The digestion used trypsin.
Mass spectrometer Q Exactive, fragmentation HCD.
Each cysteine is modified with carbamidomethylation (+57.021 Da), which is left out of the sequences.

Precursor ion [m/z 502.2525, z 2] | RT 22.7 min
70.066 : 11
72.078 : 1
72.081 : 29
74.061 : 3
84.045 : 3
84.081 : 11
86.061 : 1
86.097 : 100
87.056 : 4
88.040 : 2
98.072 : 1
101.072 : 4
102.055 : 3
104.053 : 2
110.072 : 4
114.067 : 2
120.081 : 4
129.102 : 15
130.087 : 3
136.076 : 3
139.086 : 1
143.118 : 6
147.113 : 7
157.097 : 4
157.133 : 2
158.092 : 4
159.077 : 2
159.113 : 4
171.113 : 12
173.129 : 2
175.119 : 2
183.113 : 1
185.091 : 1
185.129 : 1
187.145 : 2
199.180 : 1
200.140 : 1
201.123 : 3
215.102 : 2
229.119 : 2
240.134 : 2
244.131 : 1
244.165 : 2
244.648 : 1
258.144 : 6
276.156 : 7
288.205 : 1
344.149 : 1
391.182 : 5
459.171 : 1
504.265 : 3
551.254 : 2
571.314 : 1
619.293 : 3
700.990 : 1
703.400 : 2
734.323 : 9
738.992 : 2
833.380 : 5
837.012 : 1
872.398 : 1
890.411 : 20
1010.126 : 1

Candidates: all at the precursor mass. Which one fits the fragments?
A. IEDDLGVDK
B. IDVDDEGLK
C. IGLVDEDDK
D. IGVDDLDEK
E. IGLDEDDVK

Answer: D, IGVDDLDEK.

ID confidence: near certain
Annotation: 72.081 = immonium V, 84.045 = immonium E-H2O, 84.081 = immonium K-NH3, 86.097 = immonium L/I, 88.040 = immonium D, 102.055 = immonium E, 129.102 = y1-H2O, 130.087 = y1-NH3, 143.118 = a2, 147.113 = y1, 157.097 = internal GV, 171.113 = b2, 201.123 = internal DL-CO, 215.102 = internal VD, 229.119 = internal DL, 258.144 = y2-H2O, 276.156 = y2, 391.182 = y3, 459.171 = internal DDLD, 504.265 = y4, 619.293 = y5, 734.323 = y6, 833.380 = y7, 872.398 = y8-H2O, 890.411 = y8